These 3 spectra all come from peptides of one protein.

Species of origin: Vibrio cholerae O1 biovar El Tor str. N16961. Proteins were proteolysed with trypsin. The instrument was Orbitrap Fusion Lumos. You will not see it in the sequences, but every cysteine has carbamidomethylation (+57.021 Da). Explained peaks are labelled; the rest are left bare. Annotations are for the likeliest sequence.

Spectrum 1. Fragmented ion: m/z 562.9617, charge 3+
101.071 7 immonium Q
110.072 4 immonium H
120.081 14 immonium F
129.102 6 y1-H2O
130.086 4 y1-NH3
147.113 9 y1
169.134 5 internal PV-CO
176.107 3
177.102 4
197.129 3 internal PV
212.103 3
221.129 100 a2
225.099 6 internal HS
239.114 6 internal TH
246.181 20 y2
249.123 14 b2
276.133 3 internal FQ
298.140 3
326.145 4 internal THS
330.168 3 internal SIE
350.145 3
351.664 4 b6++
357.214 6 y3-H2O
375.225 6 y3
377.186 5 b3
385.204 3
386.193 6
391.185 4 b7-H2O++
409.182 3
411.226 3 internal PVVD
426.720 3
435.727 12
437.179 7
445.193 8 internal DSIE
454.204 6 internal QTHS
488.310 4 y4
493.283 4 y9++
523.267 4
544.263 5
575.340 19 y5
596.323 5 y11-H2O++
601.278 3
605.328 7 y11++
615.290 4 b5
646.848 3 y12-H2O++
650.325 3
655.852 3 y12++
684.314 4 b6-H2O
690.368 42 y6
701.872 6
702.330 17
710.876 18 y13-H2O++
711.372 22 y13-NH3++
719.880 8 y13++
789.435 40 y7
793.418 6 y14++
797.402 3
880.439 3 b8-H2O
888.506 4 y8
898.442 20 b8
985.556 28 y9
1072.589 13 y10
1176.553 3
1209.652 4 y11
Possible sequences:
#1 TFQTHSPVVDSIEVK (0.99)

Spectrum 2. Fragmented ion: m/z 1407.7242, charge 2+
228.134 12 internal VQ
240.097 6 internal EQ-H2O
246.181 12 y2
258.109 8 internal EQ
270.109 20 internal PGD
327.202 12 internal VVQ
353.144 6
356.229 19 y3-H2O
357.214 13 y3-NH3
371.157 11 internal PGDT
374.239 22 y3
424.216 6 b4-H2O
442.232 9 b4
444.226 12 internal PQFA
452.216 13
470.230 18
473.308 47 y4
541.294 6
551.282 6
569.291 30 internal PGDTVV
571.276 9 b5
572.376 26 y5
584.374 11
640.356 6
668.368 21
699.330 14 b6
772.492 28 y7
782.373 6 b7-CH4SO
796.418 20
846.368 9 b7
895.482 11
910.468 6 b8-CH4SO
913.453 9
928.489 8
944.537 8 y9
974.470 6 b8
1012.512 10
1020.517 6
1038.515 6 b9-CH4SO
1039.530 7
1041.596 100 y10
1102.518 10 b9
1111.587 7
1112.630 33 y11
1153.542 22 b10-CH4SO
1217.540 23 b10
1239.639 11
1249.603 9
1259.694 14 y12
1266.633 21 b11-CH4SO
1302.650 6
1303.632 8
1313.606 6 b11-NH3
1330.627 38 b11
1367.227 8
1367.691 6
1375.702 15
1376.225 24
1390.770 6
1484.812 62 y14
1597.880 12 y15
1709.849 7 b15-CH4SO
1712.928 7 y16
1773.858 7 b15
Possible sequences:
#1 ALEQEQM[+15.9949]KQDLPQFAPGDTVVVQVK (0.99)

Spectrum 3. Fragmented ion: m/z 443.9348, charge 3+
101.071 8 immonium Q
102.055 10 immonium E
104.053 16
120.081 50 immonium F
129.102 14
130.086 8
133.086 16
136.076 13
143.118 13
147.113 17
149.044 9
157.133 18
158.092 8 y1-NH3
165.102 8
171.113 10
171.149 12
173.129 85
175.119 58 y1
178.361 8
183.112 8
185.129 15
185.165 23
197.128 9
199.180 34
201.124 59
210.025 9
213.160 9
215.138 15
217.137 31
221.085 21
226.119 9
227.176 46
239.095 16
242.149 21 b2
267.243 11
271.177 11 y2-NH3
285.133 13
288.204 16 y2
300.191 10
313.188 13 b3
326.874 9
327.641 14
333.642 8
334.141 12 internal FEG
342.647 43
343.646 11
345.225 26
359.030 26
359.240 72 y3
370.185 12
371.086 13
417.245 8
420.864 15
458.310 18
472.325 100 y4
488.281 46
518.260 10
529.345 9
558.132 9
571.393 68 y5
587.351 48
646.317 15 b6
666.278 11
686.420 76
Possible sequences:
#1 LQAFEGIVIAIR (0.99)

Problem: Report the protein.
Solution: Large ribosomal subunit protein bL19 (rplS, Q9KUF7).

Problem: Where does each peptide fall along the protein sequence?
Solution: ALEQEQMKQDLPQFAPGDTVVVQVK (7-31), LQAFEGIVIAIR (40-51), TFQTHSPVVDSIEVK (73-87).

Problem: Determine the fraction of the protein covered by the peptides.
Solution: Residues covered: 52; residues in the protein: 117; coverage: 44%.